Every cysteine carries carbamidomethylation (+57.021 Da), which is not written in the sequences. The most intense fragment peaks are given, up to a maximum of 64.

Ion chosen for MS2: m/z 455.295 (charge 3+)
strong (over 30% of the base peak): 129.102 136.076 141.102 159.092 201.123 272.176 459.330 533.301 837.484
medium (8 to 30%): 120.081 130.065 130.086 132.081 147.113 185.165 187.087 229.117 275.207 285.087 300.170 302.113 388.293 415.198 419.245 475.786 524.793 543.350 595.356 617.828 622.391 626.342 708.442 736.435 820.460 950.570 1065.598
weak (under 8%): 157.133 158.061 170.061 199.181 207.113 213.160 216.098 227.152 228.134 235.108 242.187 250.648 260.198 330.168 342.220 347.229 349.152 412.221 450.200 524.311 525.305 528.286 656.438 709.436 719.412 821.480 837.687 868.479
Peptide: KGAVPAALIPVSIK (0.90)
Modifications: none
Molecular formula: C64H114N16O16
Calculated monoisotopic mass: 1362.8599 Da
Bonds covered: 7 of 13
Protein's organism: Bacteroides intestinalis
Neutral mass: 1362.863 Da
Peak assignments:
- 120.081: b3-H2O++
- 129.102: y1-H2O+
- 130.086: y1-NH3+
- 147.113: y1+
- 242.187: y2-H2O+
- 260.198: y2+
- 272.176: y5++
- 347.229: y3+
- 524.311: b6+
- 543.350: y5+
- 595.356: b7+
- 656.438: y6+
- 708.442: b8+
Apparently also in the isolation window: LWDITNYALKK (3+), giving y2+ 275.207, b2+ 300.170, y3+ 388.293, b3+ 415.198, y4+ 459.330, y5+ 622.391, y6+ 736.435, y7+ 837.484, y8+ 950.570, y9+ 1065.598

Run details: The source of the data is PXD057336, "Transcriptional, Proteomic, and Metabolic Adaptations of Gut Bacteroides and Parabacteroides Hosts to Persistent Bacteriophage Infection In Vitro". Pellets and lyophilized supernatants were lysed in SDS/TEAB, reduced with DTT, alkylated with IAA and trypsin-digested on S-Trap columns. 1D nanoLC-MS/MS ran on a 75 cm C18 column with a 140 min gradient on an Orbitrap Exploris 480, top-15 DDA. The digestion used trypsin. Fragmentation was carried out by HCD, with Orbitrap Exploris 480 as the instrument.